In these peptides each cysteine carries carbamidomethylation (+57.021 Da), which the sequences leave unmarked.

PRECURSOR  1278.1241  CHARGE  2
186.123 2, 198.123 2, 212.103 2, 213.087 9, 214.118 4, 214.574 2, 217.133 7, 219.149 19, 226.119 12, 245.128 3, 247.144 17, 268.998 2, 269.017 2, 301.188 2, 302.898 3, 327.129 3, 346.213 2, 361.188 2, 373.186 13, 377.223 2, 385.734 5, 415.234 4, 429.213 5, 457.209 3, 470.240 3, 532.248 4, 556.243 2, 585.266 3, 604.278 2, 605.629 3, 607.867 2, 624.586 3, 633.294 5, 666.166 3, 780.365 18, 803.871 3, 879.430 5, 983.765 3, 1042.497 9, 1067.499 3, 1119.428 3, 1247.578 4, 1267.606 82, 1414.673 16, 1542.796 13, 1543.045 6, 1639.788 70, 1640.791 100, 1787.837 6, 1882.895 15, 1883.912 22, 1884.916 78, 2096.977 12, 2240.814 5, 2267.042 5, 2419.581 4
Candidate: FVVNPDPFPQFPQYVFTNNER
Chance of being right: 99%
Modifications: none
Chemical formula: C121H167N29O33
Calculated monoisotopic mass: 2554.2281 Da
Mass error: +2.2 ppm
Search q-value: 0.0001
Order taken from the database: F1-V2, N4-D6, P7-F8, P9-Q10, P12-Q13, N18-R21
Fragment ions: 1640.791 y13 iso1; 1267.606 y10; 1639.788 y13; 1883.912 y15; 219.149 a2; 780.365 y6; 247.144 b2; 1414.673 y11; 373.186 int. FPQ; 226.119 int. PQ; 213.087 int. PD; 1042.497 y8; 217.133 int. PF-CO; 633.294 y5; 879.430 y7; 532.248 y4; 214.118 int. VN; 457.209 int. PDPF; 470.240 int. PFPQ; 245.128 int. PF; 327.129 int. NPD; 186.123 int. VN-CO; 212.103 int. NP; 346.213 b3; 198.123 int. PQ-CO

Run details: Sample details: organism: Treponema phagedenis; material: cell pellet. Digestion of the proteins employed trypsin. Data acquired on Q Exactive.